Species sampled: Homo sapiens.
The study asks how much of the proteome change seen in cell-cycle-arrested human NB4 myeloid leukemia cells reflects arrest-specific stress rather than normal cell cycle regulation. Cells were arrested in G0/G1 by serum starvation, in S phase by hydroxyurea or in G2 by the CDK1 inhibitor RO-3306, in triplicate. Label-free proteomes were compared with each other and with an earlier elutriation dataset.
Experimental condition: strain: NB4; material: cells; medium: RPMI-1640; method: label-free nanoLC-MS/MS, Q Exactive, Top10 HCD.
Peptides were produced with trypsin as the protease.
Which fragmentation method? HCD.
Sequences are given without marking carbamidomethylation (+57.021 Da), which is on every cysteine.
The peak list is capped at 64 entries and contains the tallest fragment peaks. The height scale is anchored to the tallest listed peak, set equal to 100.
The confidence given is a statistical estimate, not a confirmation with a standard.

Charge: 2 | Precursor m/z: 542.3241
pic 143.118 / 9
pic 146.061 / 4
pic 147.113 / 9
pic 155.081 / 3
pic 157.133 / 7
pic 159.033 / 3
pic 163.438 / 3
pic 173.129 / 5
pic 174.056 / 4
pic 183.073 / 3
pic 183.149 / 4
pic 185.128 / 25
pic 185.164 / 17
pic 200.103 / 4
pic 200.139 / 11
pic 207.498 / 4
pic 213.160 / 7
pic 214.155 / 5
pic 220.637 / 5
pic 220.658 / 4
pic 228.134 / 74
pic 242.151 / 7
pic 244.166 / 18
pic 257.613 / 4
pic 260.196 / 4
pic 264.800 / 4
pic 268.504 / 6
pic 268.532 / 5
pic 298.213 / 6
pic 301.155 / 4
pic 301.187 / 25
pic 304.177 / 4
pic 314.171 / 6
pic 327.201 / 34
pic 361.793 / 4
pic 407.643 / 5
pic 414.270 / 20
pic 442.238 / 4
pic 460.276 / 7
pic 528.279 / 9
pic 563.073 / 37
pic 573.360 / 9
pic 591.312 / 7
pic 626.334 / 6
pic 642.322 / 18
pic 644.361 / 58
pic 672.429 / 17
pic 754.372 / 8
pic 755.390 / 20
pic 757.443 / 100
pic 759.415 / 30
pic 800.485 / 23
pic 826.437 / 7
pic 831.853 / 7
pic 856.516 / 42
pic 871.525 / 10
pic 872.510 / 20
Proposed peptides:
1. (carb)-ALVLTEIGPK (0.99)
Precursor error: +0.1 ppm
Explained intensity: 52%
Backbone bonds with an ion: 7 of 9
Protein: Inositol monophosphatase 2 (IMPA2, O14732)
Precursor neutral mass: 1082.634 Da
Fragment annotation: 147.113 y1, 155.081 int(GP), 185.164 int(LV-CO), 200.139 a2, 213.160 int(LV), 228.134 b2, 244.166 y2, 301.187 y3, 314.171 y6-NH3 2+, 327.201 b3, 414.270 y4, 644.361 y6, 757.443 y7, 856.516 y8